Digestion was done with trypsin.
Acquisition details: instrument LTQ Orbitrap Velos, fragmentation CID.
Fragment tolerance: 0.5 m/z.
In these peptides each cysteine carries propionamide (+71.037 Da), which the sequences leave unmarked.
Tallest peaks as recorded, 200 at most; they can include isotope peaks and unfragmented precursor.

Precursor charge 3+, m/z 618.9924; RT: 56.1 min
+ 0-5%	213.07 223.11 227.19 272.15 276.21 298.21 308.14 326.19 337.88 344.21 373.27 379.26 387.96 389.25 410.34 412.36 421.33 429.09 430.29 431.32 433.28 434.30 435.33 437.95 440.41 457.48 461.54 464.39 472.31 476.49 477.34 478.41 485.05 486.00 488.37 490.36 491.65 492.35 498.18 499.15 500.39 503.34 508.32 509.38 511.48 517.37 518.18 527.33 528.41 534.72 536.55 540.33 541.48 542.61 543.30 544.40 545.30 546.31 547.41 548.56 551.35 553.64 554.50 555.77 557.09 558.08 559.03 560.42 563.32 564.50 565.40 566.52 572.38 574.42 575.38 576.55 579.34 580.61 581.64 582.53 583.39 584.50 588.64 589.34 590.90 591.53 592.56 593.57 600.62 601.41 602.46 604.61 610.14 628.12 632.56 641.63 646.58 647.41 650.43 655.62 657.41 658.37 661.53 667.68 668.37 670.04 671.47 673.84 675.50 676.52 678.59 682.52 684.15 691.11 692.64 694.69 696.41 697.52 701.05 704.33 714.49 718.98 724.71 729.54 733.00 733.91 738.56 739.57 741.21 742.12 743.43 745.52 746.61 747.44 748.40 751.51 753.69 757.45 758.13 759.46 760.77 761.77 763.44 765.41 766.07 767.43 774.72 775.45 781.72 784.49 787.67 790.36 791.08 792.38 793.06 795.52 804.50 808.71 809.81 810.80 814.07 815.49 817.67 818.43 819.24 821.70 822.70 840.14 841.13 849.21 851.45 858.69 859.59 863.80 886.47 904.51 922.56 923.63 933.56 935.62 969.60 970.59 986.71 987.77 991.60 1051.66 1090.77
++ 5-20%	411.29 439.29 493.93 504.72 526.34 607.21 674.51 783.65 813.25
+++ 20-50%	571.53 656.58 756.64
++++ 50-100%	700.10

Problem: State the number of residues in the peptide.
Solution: 17 residues in total.

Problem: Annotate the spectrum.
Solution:
571.53 → y10++
628.12 → y11++
656.58 → y12++
700.10 → y13++
756.64 → y14++
813.25 → y15++
326.19 → b3-H2O
439.29 → b4-H2O
526.34 → b5-H2O
696.41 → b7-H2O
440.41 → b4-H2O iso1
527.33 → b5-H2O iso1
697.52 → b7-H2O iso1

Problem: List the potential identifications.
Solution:
1. ETIISGLGDQHIDVMVK [99%]

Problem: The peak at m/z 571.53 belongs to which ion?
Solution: Ion: y10++. m/z: 571.53. Corresponds to the last 10 residues (GDQHIDVMVK), charge 2+.